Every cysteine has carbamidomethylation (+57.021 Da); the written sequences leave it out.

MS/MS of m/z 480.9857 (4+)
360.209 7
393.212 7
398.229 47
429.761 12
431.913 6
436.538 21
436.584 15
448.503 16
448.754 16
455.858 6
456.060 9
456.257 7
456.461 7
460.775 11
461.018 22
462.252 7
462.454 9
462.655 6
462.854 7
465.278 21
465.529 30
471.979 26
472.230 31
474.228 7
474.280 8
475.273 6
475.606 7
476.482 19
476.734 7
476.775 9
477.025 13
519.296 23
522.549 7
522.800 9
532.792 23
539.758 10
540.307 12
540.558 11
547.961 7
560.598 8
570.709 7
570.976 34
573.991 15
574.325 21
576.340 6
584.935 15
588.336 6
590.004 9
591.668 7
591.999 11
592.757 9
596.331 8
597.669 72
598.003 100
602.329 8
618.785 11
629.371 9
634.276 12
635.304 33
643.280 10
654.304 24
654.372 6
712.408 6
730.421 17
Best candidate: QLAKGTDEDDETVPKKM[+15.9949]
Match confidence: 0.40
Neutral mass: 1919.914 Da
Ion assignments:
mz,ion
360.209,y6^2+
476.482,prec-H2O^4+
476.734,prec-NH3^4+
519.296,y4
539.758,y9^2+
560.598,y15^3+
592.757,b11-H2O^2+
643.280,b12-H2O^2+

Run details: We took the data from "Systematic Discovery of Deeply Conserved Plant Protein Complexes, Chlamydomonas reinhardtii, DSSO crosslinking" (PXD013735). The origin of the sample is Chlamydomonas reinhardtii. Conditions of this sample: run type: fraction series; strain: UTEX 90; material: whole-cell native extract; treatment: DSSO crosslinking (0.5 mM, 1 hour); extract: size exclusion chromatography fraction of native extract; fraction: SEC fraction 15. Peptides were produced with chymotrypsin as the protease. The measurements used Orbitrap Fusion Lumos as the mass spectrometer and CID for fragmentation.